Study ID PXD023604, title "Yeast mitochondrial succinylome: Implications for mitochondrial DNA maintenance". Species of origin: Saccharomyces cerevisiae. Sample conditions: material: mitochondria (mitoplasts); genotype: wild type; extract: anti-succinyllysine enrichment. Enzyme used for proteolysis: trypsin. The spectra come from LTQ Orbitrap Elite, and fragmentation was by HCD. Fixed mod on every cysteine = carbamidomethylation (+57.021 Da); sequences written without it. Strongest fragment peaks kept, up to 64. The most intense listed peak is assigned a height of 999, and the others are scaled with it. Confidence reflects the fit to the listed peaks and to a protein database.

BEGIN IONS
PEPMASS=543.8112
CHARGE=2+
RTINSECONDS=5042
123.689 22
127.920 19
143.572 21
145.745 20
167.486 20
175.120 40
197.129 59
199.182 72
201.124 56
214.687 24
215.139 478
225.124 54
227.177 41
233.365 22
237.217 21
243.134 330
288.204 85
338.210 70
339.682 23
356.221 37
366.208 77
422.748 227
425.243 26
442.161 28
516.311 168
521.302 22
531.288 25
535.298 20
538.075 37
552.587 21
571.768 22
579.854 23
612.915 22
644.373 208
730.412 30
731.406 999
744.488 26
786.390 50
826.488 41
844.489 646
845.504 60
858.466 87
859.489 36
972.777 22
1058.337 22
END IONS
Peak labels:
y1 175.12
y2 288.20
y3 516.31
y4 644.37
y5 731.41
y5++ 366.21
y6 844.49
y6++ 422.75
b2 243.13
b3 356.22
y6-H2O 826.49
b2-H2O 225.12
b3-H2O 338.21
b4-H2O 425.24
a2 215.14
parent-NH3++ 535.30
internal-II-CO 199.18
internal-IS 201.12
internal-II 227.18
Candidate: EIISQK(+100.02)IR - secure
Formula: C47H83N13O16; Monoisotopic mass: 1085.6081 Da; From protein: Prohibitin-1 (PHB1, P40961)